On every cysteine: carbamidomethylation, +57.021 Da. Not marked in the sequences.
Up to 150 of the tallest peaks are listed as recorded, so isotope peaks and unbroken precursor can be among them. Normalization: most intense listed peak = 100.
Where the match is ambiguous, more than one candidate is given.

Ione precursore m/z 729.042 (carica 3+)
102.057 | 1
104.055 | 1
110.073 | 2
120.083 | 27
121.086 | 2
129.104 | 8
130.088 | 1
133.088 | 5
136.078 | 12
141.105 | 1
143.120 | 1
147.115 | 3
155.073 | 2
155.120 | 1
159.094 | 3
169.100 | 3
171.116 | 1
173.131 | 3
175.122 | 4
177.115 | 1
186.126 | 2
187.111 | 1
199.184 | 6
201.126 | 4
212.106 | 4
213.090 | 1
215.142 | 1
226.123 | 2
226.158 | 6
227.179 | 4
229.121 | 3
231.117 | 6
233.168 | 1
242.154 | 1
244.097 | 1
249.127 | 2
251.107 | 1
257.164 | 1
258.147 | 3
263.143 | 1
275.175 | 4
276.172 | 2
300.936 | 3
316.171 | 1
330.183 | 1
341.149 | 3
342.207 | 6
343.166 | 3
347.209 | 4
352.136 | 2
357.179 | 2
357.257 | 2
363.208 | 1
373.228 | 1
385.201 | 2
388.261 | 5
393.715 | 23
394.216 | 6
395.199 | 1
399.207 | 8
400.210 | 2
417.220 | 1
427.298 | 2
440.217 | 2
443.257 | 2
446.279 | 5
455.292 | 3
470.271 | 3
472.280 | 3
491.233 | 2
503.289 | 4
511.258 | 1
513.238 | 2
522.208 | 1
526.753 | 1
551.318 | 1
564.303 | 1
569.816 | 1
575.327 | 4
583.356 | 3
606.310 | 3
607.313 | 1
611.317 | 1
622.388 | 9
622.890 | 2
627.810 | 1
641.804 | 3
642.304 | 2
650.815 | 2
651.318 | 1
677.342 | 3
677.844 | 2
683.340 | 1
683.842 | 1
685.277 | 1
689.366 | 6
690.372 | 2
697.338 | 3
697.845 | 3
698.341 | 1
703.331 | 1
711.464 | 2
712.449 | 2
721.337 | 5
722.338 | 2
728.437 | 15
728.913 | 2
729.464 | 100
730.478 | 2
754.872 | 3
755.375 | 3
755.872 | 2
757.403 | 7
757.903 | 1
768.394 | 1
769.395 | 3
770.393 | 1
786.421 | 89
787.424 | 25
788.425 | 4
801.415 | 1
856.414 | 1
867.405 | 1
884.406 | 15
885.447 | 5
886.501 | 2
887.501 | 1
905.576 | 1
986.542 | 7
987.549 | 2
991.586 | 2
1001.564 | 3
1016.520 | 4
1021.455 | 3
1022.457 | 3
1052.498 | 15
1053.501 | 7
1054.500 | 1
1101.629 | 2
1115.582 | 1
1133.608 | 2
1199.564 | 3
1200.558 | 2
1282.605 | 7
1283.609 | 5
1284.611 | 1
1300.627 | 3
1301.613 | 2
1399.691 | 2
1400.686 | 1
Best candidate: KAYGWDYPAFTVPNEVATR (high)
Theoretical neutral mass: 2184.0640 Da | Backbone bonds with an ion: 15 of 18 | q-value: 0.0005 | Taxon: Carnobacterium divergens | Observed mass: 2184.104 Da | Order taken from the database: K1-Y3, G4-W5
Explained peaks: [(102.06, "imm. E"), (120.08, "imm. F"), (121.09, "imm. F isotope"), (136.08, "imm. Y"), (141.11, "int PA-CO"), (143.12, "int VA-CO"), (159.09, "imm. W"), (169.10, "int PA"), (171.12, "int VA"), (173.13, "int TV-CO"), (175.12, "y1"), (201.13, "int TV"), (212.11, "int PN"), (229.12, "int EV"), (231.12, "int FT-H2O"), (244.10, "int NE"), (249.13, "int FT"), (276.17, "y2"), (316.17, "int PAF"), (330.18, "y3-NH3"), (341.15, "int PNE"), (343.17, "int NEV"), (347.21, "y3"), (363.21, "b3"), (385.20, "y7-NH3++"), (393.72, "y7++"), (394.22, "y7++ isotope"), (417.22, "int PAFT"), (440.22, "int VPNE"), (446.28, "y4"), (491.23, "b8++"), (511.26, "int PNEVA"), (522.21, "int YGWD"), (526.75, "b9++"), (575.33, "y5"), (606.31, "b5"), (607.31, "b5 isotope"), (641.80, "b11-H2O++"), (642.30, "b11-H2O++ isotope"), (650.82, "b11++"), (651.32, "b11++ isotope"), (689.37, "y6"), (690.37, "y6 isotope"), (703.33, "b6-H2O"), (721.34, "b6"), (722.34, "b6 isotope"), (769.40, "y7-NH3"), (770.39, "y7-NH3 isotope"), (786.42, "y7"), (787.42, "y7 isotope"), (788.43, "y7 2nd isotope"), (856.41, "a7"), (884.41, "b7"), (986.54, "y9"), (987.55, "y9 isotope"), (1052.50, "b9"), (1053.50, "b9 isotope"), (1054.50, "b9 2nd isotope"), (1133.61, "y10"), (1199.56, "b10"), (1200.56, "b10 isotope"), (1282.61, "b11-H2O"), (1283.61, "b11-H2O isotope"), (1284.61, "b11-H2O 2nd isotope"), (1300.63, "b11"), (1399.69, "b12"), (1400.69, "b12 isotope")]

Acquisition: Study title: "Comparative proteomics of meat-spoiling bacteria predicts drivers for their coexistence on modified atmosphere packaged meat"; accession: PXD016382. Enzyme: trypsin. How were the spectra acquired? On Q Exactive HF-X, using HCD.